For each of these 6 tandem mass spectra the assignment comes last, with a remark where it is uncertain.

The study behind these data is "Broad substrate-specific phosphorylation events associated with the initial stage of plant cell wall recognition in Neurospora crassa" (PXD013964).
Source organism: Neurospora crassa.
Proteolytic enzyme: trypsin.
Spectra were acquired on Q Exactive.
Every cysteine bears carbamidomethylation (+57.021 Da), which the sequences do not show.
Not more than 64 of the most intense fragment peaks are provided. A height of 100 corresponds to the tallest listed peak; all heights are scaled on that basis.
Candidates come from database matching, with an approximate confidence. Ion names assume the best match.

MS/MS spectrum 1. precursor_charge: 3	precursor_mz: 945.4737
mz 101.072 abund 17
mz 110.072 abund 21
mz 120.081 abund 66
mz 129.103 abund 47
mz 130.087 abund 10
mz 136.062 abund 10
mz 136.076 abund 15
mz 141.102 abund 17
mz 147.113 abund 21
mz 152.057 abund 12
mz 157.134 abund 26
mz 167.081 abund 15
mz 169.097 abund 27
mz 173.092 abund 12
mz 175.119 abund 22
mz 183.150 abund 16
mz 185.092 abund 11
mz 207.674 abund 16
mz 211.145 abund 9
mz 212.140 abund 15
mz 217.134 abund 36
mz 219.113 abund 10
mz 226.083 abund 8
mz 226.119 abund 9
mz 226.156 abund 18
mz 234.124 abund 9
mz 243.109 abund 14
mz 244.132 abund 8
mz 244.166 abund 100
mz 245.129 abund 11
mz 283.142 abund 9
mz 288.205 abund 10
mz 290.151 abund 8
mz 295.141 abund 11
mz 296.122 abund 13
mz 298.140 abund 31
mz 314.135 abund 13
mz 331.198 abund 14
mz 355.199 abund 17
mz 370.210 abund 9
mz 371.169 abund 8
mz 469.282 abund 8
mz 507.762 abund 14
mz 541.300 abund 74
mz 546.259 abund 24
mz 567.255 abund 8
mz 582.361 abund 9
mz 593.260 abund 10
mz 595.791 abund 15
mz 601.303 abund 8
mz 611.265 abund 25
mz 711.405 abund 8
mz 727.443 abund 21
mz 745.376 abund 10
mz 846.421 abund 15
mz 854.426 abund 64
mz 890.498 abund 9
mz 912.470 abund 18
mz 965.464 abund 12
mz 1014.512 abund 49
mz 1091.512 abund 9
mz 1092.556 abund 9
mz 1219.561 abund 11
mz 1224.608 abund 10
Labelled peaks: 147.113 y1; 244.166 y2; 541.300 y5; 854.426 y8; 567.255 b5; 129.103 y1-H2O; 130.087 y1-NH3; 226.156 y2-H2O; 355.199 y3-H2O; 965.464 y9-NH3; 370.210 b4-H3PO4; 226.083 b4-NH3++; 469.282 b5-H3PO4; 582.361 b6-H3PO4; 711.405 b7-H3PO4; 1091.512 b10-H2O; 546.259 b10-H2O++; 595.791 b11-H2O++; 290.151 int. FAA; 296.122 int. PSE-H2O; 298.140 int. EPA; 314.135 int. PSE; 371.169 int. NQQ; 611.265 int. PSEPAE; 101.072 imm(Q); 120.081 imm(F)
What it could be: {"S(+79.97)ATKVLEQATVFAALNQQPSEPAEPK": "leaning", "SAT(+79.97)KVLEQATVFAALNQQPSEPAEPK": "doubtful"}
The peaks do not settle the modification site.
Protein: DUF4045 domain-containing protein (NCU00219, Q7RXK8)

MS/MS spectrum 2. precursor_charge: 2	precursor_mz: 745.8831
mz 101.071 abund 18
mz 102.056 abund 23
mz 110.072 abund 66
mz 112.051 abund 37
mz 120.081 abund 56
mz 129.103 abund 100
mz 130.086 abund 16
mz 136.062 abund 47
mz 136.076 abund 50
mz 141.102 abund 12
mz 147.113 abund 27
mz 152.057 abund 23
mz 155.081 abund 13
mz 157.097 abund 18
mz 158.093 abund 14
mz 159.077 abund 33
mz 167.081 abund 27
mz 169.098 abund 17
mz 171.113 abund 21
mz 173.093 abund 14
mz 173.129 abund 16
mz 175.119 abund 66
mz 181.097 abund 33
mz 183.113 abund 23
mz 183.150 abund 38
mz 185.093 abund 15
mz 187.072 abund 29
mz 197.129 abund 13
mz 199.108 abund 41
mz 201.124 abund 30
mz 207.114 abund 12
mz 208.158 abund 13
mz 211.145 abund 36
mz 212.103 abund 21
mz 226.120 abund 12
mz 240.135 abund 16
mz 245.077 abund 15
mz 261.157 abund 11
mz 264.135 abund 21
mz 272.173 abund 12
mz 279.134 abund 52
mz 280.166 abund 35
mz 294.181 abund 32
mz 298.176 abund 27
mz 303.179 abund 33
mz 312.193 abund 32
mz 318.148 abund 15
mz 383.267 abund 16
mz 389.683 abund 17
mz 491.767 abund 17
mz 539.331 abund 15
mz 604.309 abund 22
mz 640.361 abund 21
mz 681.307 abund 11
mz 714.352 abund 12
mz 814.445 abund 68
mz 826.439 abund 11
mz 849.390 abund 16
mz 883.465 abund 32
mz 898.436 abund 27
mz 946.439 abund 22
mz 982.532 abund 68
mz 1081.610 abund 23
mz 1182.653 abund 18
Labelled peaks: 175.119 y1; 303.179 y2; 604.309 y5; 814.445 y7; 211.145 b2; 312.193 b3; 158.093 y1-NH3; 883.465 y8-H3PO4; 982.532 y9-H3PO4; 491.767 y9-H3PO4++; 1081.610 y10-H3PO4; 1182.653 y11-H3PO4; 640.361 y12-H3PO4++; 294.181 b3-H2O; 183.150 a2; 280.166 int. PTV-H2O; 298.176 int. PTV; 101.071 imm(Q); 102.056 imm(E)
What it could be: {"LPTVVS(+79.97)PITAEQR": "confident"}
Precursor error: -1.7 ppm | Explained intensity: 36% | Protein: WD repeat containing protein 57 (NCU09843, Q7S0G9)

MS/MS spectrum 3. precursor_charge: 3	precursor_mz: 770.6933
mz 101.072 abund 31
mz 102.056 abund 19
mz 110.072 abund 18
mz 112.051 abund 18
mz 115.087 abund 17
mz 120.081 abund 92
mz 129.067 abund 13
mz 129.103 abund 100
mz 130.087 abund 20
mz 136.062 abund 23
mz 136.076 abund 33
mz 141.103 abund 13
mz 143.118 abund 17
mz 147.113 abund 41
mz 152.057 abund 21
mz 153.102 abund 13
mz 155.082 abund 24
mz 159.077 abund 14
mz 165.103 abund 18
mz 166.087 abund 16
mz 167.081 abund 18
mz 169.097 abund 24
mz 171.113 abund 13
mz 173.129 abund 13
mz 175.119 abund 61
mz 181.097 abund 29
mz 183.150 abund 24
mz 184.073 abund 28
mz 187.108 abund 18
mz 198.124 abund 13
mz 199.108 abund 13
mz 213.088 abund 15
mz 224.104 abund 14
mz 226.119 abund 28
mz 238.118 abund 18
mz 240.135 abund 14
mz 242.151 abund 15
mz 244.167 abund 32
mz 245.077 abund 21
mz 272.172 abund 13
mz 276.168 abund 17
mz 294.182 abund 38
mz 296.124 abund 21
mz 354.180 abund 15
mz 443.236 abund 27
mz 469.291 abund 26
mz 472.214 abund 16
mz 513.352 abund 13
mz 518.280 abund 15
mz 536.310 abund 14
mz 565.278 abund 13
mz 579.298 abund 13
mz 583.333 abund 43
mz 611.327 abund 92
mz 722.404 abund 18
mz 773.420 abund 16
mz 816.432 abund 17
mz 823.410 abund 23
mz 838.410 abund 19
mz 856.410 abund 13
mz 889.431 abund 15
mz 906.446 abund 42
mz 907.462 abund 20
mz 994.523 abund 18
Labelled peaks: 147.113 y1; 294.182 y2; 536.310 y4; 722.404 y6; 994.523 y9; 443.236 b4; 611.327 b6; 823.410 b8; 129.103 y1-H2O; 130.087 y1-NH3; 906.446 b9-H3PO4; 583.333 a6; 101.072 imm(Q); 102.056 imm(E); 120.081 imm(F)
What it could be: {"RGQTPAPDT(+79.97)PGSASNASVEIFK": "leaning", "RGQTPAPDTPGS(+79.97)ASNASVEIFK": "doubtful"}
The peaks do not settle the modification site.
Protein: Mapkkk cascade protein kinase regulator ste50 (ty-1, Q7RXY9)

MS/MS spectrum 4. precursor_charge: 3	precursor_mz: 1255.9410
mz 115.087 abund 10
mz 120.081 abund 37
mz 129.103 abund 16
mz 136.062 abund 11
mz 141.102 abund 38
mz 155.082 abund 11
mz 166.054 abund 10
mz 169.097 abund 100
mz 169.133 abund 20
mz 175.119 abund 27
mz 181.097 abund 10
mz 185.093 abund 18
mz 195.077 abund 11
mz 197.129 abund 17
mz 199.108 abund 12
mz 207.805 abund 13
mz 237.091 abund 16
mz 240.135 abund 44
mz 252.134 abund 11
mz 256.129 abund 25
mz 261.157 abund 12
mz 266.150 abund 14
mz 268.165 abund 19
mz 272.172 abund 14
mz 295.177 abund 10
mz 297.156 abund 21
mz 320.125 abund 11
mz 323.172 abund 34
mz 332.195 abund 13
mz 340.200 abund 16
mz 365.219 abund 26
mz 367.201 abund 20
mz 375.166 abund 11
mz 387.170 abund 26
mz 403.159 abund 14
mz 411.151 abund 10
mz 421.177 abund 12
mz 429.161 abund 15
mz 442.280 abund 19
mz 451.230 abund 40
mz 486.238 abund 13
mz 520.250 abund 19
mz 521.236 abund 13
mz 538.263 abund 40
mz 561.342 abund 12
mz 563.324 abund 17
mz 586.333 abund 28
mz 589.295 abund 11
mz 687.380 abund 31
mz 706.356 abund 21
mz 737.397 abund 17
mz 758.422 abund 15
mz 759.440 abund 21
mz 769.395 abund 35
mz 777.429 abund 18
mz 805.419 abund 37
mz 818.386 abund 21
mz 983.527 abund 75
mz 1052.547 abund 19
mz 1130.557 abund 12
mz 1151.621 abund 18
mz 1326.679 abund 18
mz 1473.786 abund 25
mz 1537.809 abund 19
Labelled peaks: 175.119 y1; 442.280 y4; 586.333 y6; 687.380 y7; 758.422 y8; 983.527 y10; 818.386 y16++; 320.125 b3; 1130.557 b11; 1326.679 b13; 1052.547 y11-H3PO4; 1151.621 y12-H3PO4; 769.395 y16-H3PO4++; 240.135 int. PAA; 252.134 int. PGP; 256.129 int. SPA; 266.150 int. PAP; 268.165 int. APV; 297.156 int. PAQ; 323.172 int. PGPA; 365.219 int. PAPV; 367.201 int. PTPA; 387.170 int. PAAM(+15.99); 421.177 int. DGFT; 451.230 int. PGPAQ; 486.238 int. PAAM(+15.99)V; 538.263 int. PGPAQS; 561.342 int. PAPVPV; 563.324 int. PTPAPV; 120.081 imm(F)
What it could be: {"FDGFTPTPAPVPVPGPAQSPAVPAAM(+15.99)VS(+79.97)PQATGSGPIR": "fairly confident"}
Precursor error: -6.9 ppm | Explained intensity: 54% | Protein: EF hand domain-containing protein (NCU09469, Q7SC12)

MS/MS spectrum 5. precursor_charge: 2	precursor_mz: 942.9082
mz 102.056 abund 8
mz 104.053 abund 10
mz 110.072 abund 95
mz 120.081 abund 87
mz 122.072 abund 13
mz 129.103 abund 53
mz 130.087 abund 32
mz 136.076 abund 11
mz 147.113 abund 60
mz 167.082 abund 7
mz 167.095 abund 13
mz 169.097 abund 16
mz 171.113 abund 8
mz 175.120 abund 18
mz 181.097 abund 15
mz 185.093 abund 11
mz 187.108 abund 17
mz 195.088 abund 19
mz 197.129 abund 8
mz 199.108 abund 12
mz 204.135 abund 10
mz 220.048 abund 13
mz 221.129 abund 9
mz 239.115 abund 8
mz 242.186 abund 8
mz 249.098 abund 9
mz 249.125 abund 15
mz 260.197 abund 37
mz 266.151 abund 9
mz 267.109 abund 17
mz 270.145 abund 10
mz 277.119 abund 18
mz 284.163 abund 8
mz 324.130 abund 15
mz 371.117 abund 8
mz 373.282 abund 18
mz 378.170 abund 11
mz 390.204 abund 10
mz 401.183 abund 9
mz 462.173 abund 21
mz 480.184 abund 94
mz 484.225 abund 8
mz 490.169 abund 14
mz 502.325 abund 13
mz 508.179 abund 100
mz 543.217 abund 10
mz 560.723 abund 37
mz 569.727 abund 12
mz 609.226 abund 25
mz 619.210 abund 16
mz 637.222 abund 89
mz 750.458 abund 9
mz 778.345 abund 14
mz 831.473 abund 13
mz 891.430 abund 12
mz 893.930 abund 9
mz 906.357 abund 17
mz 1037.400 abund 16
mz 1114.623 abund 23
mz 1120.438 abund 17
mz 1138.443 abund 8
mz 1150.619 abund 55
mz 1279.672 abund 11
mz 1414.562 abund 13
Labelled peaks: 147.113 y1; 260.197 y2; 373.282 y3; 502.325 y4; 1150.619 y10; 1279.672 y11; 129.103 y1-H2O; 130.087 y1-NH3; 242.186 y2-H2O; 371.117 b4-H3PO4; 508.179 b5-H3PO4; 637.222 b6-H3PO4; 906.357 b9-H3PO4; 1037.400 b10-H3PO4; 1138.443 b11-H3PO4; 569.727 b11-H3PO4++; 1414.562 b13-H3PO4; 893.930 prec-H3PO4++; 167.095 int. GH-CO; 171.113 int. PT-CO; 181.097 int. PT-H2O; 195.088 int. GH; 199.108 int. PT; 221.129 int. TF-CO; 239.115 int. HE-CO; 249.098 int. HE-H2O; 249.125 int. TF; 267.109 int. HE; 270.145 int. PTA; 277.119 int. FE; 324.130 int. GHE; 378.170 int. TFE; 390.204 int. FEL; 401.183 int. PTAM; 102.056 imm(E); 104.053 imm(M); 110.072 imm(H); 120.081 imm(F)
What it could be: {"(+42.01)-S(+79.97)SDGHEPTAMTFELLK": "fairly confident", "(+42.01)-SS(+79.97)DGHEPTAMTFELLK": "doubtful"}
The peaks do not settle the modification site.
Precursor error: +0.3 ppm | Explained intensity: 68% | Protein: Queuine tRNA-ribosyltransferase accessory subunit 2 (NCU04654, Q1K6G1)

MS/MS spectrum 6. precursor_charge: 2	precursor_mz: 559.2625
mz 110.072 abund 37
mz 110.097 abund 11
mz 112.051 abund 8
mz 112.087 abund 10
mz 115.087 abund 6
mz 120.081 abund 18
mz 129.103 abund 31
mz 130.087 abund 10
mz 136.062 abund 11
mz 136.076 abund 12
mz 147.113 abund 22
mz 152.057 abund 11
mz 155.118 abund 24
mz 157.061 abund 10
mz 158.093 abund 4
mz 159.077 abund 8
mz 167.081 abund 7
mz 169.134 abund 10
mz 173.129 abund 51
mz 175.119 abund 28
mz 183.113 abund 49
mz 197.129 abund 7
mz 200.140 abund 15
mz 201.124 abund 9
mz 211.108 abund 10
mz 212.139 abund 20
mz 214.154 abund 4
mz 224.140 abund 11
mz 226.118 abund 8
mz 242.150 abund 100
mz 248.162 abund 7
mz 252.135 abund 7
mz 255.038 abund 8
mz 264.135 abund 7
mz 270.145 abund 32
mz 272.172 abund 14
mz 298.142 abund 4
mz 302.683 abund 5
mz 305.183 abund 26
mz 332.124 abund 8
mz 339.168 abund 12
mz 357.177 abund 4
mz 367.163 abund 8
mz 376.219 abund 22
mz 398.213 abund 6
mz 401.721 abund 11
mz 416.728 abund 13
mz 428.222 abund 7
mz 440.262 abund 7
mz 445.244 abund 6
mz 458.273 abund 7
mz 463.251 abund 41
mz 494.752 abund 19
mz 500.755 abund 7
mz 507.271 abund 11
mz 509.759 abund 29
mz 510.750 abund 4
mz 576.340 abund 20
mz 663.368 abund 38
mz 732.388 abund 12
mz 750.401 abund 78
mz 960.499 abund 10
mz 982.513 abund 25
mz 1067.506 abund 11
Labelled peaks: 147.113 y1; 248.162 y2; 305.183 y3; 376.219 y4; 463.251 y5; 576.340 y6; 663.368 y7; 750.401 y8; 255.038 b2; 129.103 y1-H2O; 130.087 y1-NH3; 445.244 y5-H2O; 732.388 y8-H2O; 157.061 b2-H3PO4; 270.145 b3-H3PO4; 357.177 b4-H3PO4
What it could be: {"SS(+79.97)LSSLSAGTK": "leaning", "S(+79.97)SLSSLSAGTK": "doubtful"}
The peaks do not settle the modification site.
Protein: non-specific serine/threonine protein kinase (stk-38, Q7SBC1)